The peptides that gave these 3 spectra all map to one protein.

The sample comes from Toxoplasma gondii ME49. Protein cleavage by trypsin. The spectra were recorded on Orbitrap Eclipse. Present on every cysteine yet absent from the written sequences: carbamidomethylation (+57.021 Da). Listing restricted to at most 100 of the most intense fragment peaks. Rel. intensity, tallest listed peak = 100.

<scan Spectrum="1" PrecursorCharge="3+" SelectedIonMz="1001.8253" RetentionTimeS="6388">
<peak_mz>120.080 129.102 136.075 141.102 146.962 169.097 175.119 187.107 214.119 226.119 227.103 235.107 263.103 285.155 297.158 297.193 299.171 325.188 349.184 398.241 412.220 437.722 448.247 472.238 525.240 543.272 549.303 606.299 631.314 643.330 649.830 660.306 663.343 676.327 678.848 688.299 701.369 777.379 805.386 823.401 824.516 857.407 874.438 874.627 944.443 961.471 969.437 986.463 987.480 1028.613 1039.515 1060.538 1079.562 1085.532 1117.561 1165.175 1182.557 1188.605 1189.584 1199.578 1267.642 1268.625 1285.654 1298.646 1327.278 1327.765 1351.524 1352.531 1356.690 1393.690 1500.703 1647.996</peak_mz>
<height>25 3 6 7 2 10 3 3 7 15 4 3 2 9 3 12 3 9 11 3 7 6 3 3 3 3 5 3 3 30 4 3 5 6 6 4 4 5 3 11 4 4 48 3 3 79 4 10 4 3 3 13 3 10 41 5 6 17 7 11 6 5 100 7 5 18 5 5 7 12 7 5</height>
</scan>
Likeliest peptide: VGQLYDFYVNVSDFAPAGVSPNNTVSSR, very strong, 99%
Peak labels: 175.119: y1 +R, 349.184: y3 +SS, 448.247: y4 +V, 549.303: y5 +T, 663.343: y6 +N, 777.379: y7 +N, 874.438: y8 +P, 437.722: y8^2+, 961.471: y9 +S, 1060.538: y10 +V, 1117.561: y11 +G, 1188.605: y12 +A, 1285.654: y13 +P, 643.330: y13^2+, 1356.690: y14 +A, 678.848: y14^2+, 285.155: b3 +VGQ, 398.241: b4 +L, 676.327: b6 +YD, 823.401: b7 +F, 986.463: b8 +Y, 1085.532: b9 +V, 1199.578: b10 +N, 1298.646: b11 +V, 1500.703: b13 +SD, 857.407: y8-17, 944.443: y9-17, 472.238: y9-18^2+, 1267.642: y13-18, 1268.625: y13-17, 805.386: b7-18, 969.437: b8-17, 1182.557: b10-17, 129.102: a2, 141.102: AP-28 internal, 169.097: AP internal, 187.107: VS internal, 214.119: VN internal, 226.119: PAG internal, 235.107: DF-28 internal, 263.103: DF internal, 297.158: APAG internal, 299.171: GQL internal, 325.188: PAGV internal, 412.220: PAGVS internal, 120.080: immonium F, 136.075: immonium Y

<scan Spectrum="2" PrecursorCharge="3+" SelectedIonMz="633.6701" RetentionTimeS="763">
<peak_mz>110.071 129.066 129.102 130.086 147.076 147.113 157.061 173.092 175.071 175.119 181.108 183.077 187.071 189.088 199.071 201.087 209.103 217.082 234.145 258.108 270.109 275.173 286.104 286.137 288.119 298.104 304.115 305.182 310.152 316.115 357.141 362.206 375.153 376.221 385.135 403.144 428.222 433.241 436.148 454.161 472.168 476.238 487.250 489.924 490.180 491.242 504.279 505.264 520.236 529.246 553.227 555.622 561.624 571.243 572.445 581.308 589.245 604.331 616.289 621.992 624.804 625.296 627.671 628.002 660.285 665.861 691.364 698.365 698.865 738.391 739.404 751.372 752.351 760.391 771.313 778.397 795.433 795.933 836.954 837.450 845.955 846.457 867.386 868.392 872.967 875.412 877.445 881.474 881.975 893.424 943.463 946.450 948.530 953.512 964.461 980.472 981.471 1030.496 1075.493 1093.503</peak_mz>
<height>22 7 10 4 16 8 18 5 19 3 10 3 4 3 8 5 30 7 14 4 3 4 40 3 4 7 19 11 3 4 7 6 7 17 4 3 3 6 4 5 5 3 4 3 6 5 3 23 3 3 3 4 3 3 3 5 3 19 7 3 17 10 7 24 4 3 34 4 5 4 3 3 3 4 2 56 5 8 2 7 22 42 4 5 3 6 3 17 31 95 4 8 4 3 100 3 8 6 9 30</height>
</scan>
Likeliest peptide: HATAQQTGRPLPHAASGAK, very strong, 99%
Peak labels: 147.113: y1 +K, 275.173: y3 +GA, 362.206: y4 +S, 433.241: y5 +A, 504.279: y6 +A, 738.391: y8 +PH, 948.530: y10 +PL, 795.433: y16^2+, 845.955: y17^2+ +T, 881.474: y18^2+ +A, 209.103: b2 +HA, 310.152: b3 +T, 476.238: b9^2+, 581.308: b11^2+ +PL, 698.365: b13^2+ +PH, 129.102: y1-18, 130.086: y1-17, 173.092: y4-17^2+, 487.250: y6-17, 836.954: y17-18^2+, 837.450: y17-17^2+, 872.967: y18-17^2+, 491.242: b5-18, 760.391: b15-18^2+, 181.108: a2, 627.671: prec-18^3+, 628.002: prec-17^3+, 110.071: immonium H, 698.865: b13^2+ 13C, 795.933: y16^2+ 13C, 846.457: y17^2+ 13C, 881.975: y18^2+ 13C

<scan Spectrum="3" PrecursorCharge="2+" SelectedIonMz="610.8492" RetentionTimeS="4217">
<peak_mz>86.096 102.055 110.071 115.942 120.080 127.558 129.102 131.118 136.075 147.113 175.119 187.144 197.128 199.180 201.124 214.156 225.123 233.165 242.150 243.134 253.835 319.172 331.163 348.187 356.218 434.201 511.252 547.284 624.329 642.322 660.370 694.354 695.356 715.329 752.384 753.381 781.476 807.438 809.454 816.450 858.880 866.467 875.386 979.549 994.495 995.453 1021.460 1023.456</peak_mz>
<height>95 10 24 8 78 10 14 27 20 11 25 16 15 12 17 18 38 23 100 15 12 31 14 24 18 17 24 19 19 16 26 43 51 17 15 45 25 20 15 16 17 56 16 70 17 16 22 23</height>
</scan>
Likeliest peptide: LQIIEIYNSK, very strong, 99%
Peak labels: 147.113: y1 +K, 348.187: y3 +NS, 511.252: y4 +Y, 624.329: y5 +I, 753.381: y6 +E, 866.467: y7 +I, 979.549: y8 +I, 242.150: b2 +LQ, 129.102: y1-18, 331.163: y3-17, 225.123: b2-17, 214.156: a2, 243.134: IE internal, 356.218: IIE internal, 86.096: immonium L/I, 102.055: immonium E, 136.075: immonium Y
Probably co-isolated: RAEEETGTFIFLDGSR (3+), giving 175.119: y1, 319.172: y3, 434.201: y4, 547.284: y5, 694.354: y6, 807.438: y7, 1021.460: b9

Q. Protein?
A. ADA2-A transcriptional co-activator SAGA component (TGME49_217050, A0A125YNL9).

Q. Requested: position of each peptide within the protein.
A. LQIIEIYNSK (761-770), HATAQQTGRPLPHAASGAK (893-911), VGQLYDFYVNVSDFAPAGVSPNNTVSSR (1068-1095).

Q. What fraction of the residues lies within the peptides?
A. 57 out of 1203 residues (5%).